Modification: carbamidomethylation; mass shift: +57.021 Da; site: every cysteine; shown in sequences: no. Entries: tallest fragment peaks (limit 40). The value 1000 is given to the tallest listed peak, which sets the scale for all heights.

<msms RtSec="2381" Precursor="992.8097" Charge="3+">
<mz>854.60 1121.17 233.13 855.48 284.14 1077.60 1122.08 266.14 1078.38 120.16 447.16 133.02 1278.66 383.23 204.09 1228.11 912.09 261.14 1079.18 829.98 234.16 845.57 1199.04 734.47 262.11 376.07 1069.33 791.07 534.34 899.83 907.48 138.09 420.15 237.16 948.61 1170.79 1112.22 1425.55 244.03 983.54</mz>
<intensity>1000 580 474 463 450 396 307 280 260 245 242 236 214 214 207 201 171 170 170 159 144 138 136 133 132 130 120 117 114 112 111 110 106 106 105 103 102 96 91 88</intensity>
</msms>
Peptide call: FLCTGGVSPYADPNTCRGDSGGPLIVHK selected as M+1, probability 0.40
Interpreted peaks: 284.14 [y2 +HK], 383.23 [y3 +V], 907.48 [y9], 854.60 [y16(2+)], 912.09 [y17(2+) +D], 1077.60 [y20(2+) +PYA], 1121.17 [y21(2+) +S], 1170.79 [y22(2+) +V], 1199.04 [y23(2+) +G], 261.14 [b2 +FL], 791.07 [b15(2+)], 266.14 [y2-H2O], 845.57 [y16-H2O(2+)], 1112.22 [y21-H2O(2+)], 233.13 [a2], 120.16 [immonium F]

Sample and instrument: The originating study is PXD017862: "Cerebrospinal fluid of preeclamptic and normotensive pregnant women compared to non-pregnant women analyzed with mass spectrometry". Sample source (organism): Homo sapiens. Sample details: material: cerebrospinal fluid. Proteins were digested with trypsin. Acquisition: HCD on Orbitrap Fusion Lumos. The fragment scans are low resolution (about ±0.5 m/z).